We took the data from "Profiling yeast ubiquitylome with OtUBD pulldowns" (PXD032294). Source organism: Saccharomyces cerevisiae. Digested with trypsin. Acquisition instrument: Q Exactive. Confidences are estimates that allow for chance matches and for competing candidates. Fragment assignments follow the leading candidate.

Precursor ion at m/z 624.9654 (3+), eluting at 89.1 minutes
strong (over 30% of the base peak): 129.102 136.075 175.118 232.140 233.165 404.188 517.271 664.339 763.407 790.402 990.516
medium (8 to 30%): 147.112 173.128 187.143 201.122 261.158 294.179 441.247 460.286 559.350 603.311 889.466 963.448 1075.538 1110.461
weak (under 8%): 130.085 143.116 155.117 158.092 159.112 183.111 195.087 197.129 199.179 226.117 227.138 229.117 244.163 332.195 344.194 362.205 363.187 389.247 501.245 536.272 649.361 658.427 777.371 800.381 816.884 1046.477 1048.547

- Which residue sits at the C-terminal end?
  That is arginine (R).

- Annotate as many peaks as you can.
  175.118 is y1 | 232.140 is y2 | 404.188 is y4 | 517.271 is y5 | 664.339 is y6 | 763.407 is y7 | 229.117 is b2 | 777.371 is b6 | 963.448 is b8 | 158.092 is y1-17 | 1046.477 is b9-64 | 201.122 is a2 | 233.165 is internal FI-28 | 261.158 is internal FI | 136.075 is immonium Y

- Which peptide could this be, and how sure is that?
  LDKEQYDAM[Oxidation]VFIGDGR, high

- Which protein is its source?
  2-(3-amino-3-carboxypropyl)histidine synthase subunit 1 (DPH1, P40487), residues 244 to 259.

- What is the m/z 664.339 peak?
  You are looking at y6 at m/z 664.339, which corresponds to the last 6 residues (FIGDGR), charge 1+.

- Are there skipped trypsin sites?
  After K3; 1 in total.